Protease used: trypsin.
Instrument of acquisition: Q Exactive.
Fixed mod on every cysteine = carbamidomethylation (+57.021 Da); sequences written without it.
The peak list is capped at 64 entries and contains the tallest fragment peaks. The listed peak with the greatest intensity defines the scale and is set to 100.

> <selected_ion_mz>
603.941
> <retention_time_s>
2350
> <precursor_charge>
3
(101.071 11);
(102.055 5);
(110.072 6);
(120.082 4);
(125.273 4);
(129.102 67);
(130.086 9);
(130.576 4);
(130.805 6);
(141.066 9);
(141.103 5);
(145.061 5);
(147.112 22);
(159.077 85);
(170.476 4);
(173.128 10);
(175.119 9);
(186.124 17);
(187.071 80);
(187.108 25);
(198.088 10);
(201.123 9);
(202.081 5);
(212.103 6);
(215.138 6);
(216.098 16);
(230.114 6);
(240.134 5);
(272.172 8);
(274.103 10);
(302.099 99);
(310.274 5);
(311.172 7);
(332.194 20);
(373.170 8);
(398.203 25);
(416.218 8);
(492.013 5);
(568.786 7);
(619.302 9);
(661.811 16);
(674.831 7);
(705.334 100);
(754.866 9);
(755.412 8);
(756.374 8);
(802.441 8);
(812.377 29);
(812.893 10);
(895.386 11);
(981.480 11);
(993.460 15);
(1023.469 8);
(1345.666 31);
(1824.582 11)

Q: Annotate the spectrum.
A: y1 +K (147.112), y3 +GQ (332.194), y6 +SAE (619.302), y8 +EM(+15.99) (895.386), y9 +K (1023.469), y10++ +L (568.786), y12++ +GE (661.811), y13++ +S (705.334), y14++ +V (754.866), y15++ +D (812.377), b2 +DA (187.071), b3 +D (302.099), y1-H2O (129.102), y1-NH3 (130.086), y13-CH4SO (1345.666), a2 (159.077), a3 (274.103), SG internal (145.061), VS internal (187.108), ADVS internal (373.170), immonium Q (101.071), immonium E (102.055)

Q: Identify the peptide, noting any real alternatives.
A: DADVSGELKEM(+15.99)SAEGQK (confidence 99%)

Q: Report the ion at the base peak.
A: m/z 705.334 corresponds to y13++, i.e. the last 13 residues (SGELKEMSAEGQK), charge 2+.